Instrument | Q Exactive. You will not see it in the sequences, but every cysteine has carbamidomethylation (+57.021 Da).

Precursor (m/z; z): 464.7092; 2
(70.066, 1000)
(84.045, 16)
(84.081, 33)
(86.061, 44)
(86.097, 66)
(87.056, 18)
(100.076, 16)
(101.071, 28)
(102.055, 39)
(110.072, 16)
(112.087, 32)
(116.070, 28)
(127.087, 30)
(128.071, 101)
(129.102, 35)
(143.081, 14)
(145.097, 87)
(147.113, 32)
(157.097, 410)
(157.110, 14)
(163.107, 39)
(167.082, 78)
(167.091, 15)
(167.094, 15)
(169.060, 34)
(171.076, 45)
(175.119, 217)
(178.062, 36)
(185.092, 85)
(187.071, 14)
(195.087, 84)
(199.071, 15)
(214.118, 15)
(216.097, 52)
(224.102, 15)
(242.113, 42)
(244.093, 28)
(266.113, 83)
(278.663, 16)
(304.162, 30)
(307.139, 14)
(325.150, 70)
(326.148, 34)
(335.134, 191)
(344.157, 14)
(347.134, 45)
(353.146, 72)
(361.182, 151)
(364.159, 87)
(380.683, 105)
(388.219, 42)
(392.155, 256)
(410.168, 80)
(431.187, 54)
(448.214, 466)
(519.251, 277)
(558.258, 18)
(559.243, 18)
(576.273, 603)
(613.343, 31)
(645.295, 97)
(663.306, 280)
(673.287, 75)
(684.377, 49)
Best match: [-17.0265]-QGPSGASGER [99%]
Modifications: ammonia loss on the N-terminus | Error: -0.8 ppm | Bonds covered: 8 of 9 | Observed mass: 927.404 Da | Residues the ladder does not order: Q1-G2
Fragment assignments: y1+ +R at 175.119, y2+ +E at 304.162, y3+ +G at 361.182, y4+ +S at 448.214, y5+ +A at 519.251, y6+ +G at 576.273, y7+ +S at 663.306, y8++ +P at 380.683, b2+ +[-17.0265]-QG at 169.060, b3+ +P at 266.113, b4+ +S at 353.146, b5+ +G at 410.168, y1-H2O+ at 157.110, y3-NH3+ at 344.157, y4-NH3+ at 431.187, y6-H2O+ at 558.258, y6-NH3+ at 559.243, y7-H2O+ at 645.295, b4-H2O+ at 335.134, b5-H2O+ at 392.155, a1+ at 84.045, a4+ at 325.150, internal PS-CO at 157.097, internal PS-H2O at 167.082, internal PS at 185.092, internal GE at 187.071, internal SGA at 216.097, internal GPS-H2O at 224.102, internal GPS at 242.113, P immonium at 70.066, Q immonium at 101.071, E immonium at 102.055, R-NH3 immonium at 112.087, a4+ isotope at 326.148